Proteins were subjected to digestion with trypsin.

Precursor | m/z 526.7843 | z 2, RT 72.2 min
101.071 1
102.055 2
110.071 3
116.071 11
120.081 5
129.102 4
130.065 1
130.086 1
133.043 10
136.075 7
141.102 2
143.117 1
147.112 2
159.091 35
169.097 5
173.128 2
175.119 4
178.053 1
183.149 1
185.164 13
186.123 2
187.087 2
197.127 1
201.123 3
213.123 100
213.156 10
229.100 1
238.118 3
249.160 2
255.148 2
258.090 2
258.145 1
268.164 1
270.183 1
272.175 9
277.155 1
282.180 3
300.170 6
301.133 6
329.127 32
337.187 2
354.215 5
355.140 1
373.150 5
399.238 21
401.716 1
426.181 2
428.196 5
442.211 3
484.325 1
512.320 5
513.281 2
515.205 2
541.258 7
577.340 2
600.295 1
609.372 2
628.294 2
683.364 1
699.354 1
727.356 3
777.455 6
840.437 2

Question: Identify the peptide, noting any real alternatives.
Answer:
  VLWIPAC(+57.02)PP [99%]

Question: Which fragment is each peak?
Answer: 116.07 = y1; 213.12 = y2; 373.15 = y3; 213.16 = b2; 399.24 = b3; 512.32 = b4; 609.37 = b5; 840.44 = b7; 355.14 = y3-18; 426.18 = y4-18; 185.16 = a2; 484.33 = a4; 141.10 = internal PA-28; 169.10 = internal PA; 258.09 = internal C(+57.02)P; 272.18 = internal LW-28; 282.18 = internal IPA; 300.17 = internal LW; 329.13 = internal PAC(+57.02); 442.21 = internal IPAC(+57.02); 133.04 = Imm-C(cam); 159.09 = Imm-W

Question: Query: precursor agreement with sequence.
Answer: Referenced to the computed m/z of 526.7835, the error is +1.5 ppm.